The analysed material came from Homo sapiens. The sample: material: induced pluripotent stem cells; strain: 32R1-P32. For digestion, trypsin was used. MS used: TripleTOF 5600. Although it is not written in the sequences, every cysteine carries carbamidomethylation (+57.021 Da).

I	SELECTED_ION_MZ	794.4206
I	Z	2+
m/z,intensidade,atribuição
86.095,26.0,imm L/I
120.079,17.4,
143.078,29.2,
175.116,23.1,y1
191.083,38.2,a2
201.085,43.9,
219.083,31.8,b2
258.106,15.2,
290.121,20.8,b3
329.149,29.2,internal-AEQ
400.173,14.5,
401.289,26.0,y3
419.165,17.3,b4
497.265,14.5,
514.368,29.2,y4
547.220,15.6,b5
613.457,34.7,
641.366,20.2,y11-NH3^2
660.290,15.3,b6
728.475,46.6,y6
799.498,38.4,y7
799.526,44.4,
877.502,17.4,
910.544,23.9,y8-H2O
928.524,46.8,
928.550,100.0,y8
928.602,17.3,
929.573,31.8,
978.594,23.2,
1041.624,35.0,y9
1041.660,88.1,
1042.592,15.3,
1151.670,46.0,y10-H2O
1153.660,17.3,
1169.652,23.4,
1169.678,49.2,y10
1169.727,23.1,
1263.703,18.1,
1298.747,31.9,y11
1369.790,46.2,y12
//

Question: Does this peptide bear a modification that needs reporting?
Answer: No, none.

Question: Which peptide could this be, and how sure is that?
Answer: SMAEQIEADVILLR
ID confidence: 0.99

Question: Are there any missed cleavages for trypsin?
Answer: Missed cleavages: none.